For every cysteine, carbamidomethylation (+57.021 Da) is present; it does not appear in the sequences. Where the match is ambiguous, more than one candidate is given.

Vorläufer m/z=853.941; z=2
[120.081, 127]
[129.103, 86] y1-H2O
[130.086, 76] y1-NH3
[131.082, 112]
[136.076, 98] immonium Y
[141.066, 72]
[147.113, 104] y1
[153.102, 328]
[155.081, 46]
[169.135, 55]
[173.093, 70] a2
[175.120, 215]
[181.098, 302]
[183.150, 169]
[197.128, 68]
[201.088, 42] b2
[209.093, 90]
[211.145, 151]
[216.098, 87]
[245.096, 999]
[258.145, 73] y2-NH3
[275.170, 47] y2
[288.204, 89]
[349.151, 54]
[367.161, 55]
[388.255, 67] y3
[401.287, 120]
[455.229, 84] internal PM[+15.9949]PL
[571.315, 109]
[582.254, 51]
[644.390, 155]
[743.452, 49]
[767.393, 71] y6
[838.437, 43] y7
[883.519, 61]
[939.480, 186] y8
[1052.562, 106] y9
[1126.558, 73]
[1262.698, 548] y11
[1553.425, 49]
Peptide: AEPM[+15.9949]PLITAYSEIQK (99%)
Elemental formula: C76H123N17O25S; Monoisotopic mass: 1705.8597 Da; Bonds covered: 9 of 14; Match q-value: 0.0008; Taxon: Sordaria macrospora; Neutral mass: 1705.867 Da

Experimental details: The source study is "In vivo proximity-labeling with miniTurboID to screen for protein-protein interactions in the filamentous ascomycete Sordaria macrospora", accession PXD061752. Taxonomy: Sordaria macrospora. The enzyme used for digestion was trypsin. Mass spectrometer used: Q Exactive HF. Fragment m/z values are singly charged equivalents where a charge could be assigned, and as recorded otherwise.